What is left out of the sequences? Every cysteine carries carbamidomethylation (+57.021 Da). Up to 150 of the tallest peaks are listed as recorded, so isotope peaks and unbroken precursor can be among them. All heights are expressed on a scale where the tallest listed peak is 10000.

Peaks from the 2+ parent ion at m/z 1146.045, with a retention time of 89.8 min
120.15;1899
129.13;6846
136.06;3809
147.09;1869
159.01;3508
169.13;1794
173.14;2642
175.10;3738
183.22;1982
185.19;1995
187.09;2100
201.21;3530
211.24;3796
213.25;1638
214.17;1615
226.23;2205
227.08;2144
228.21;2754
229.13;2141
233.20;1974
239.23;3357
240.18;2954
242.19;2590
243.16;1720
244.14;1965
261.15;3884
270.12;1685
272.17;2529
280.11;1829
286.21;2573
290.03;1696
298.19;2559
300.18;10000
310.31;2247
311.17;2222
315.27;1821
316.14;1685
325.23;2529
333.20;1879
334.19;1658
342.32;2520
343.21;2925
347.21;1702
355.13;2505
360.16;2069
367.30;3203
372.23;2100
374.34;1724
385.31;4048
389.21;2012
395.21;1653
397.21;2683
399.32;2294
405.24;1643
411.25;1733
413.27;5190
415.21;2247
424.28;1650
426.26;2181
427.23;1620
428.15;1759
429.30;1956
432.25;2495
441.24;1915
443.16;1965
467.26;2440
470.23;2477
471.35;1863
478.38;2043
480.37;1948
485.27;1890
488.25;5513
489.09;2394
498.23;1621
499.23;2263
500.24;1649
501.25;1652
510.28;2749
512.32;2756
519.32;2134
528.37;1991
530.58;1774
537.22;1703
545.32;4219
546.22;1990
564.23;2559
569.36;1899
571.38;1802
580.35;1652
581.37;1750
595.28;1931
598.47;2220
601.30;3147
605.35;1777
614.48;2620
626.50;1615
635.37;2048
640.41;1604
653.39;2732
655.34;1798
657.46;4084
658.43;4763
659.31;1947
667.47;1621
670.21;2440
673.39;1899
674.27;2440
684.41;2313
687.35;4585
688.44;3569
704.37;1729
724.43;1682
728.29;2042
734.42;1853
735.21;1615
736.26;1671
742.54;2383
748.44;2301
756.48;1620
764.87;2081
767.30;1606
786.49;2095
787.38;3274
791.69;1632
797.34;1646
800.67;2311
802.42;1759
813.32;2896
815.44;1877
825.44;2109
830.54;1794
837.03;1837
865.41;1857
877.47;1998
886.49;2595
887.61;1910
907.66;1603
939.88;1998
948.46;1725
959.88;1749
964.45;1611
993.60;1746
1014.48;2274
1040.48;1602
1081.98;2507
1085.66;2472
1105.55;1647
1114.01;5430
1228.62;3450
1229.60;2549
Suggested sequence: ADLIVDTSEM(ox)SVHELAEM(ox)LR - firm, 99%
PTMs: oxidation on M10 and oxidation on M18
Theoretical neutral mass: 2290.0821 Da
Intensity explained: 16%
Bonds covered: 13 of 19
Explained peaks:
| m/z | ion |
|---|---|
| 175.10 | y1 |
| 564.23 | y4 |
| 635.37 | y5 |
| 748.44 | y6 |
| 877.47 | y7 |
| 1014.48 | y8 |
| 601.30 | y10++ |
| 187.09 | b2 |
| 300.18 | b3 |
| 413.27 | b4 |
| 512.32 | b5 |
| 728.29 | b7 |
| 815.44 | b8 |
| 169.13 | b2-H2O |
| 395.21 | b4-H2O |
| 797.34 | b8-H2O |
| 159.01 | a2 |
| 272.17 | a3 |
| 385.31 | a4 |

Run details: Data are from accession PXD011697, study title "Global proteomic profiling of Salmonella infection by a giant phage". Sample details: organism: Salmonella enterica serovar Typhimurium; material: cells; medium: M9CA medium with glucose. Cleavage enzyme: trypsin. Run on Orbitrap Fusion Lumos. MS2 resolution: low (0.5 m/z tolerance).